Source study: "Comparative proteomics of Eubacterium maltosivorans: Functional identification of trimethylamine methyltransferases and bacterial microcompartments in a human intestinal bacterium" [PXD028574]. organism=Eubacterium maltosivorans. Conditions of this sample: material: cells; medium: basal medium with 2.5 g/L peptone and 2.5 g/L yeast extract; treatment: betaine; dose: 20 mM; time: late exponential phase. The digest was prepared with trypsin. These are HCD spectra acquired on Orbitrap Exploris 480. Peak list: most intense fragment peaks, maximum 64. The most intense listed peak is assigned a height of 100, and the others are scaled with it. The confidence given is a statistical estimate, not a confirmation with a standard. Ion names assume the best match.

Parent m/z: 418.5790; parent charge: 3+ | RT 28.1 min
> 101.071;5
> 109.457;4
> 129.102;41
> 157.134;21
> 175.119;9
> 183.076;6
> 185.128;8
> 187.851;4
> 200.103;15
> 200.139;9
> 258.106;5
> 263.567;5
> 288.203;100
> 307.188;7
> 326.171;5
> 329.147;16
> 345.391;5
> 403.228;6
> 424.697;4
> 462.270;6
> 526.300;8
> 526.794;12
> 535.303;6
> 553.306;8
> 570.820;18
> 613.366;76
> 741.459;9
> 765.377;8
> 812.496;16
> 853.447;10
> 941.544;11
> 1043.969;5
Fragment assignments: immonium Q = 101.07 | a2 = 157.13 | y1 = 175.12 | b2 = 185.13 | int. AQ = 200.10 | int. AK = 200.14 | int. QE = 258.11 | y2 = 288.20 | y5 2+ = 307.19 | int. PLD = 326.17 | int. AQE = 329.15 | y3 = 403.23 | y8-H2O 2+ = 462.27 | y9-H2O 2+ = 526.30 | y9-NH3 2+ = 526.79 | y9 2+ = 535.30 | y10 2+ = 570.82 | y5 = 613.37 | y6 = 741.46 | y7 = 812.50 | y8 = 941.54
Putative IDs: {"IAQEAKPLDIR": "very strong, 99%"}
Modified residues: none | Formula: C55H96N16O17 | Calculated monoisotopic mass: 1252.7139 Da | Matched intensity: 79% | Bond coverage: 9 of 10 | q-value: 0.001 | From protein: Formate--tetrahydrofolate ligase (fhs, A0A4P9C900) | Protein positions: 9-19 | Observed mass: 1252.715 Da | Order not shown by the fragments: P7-L8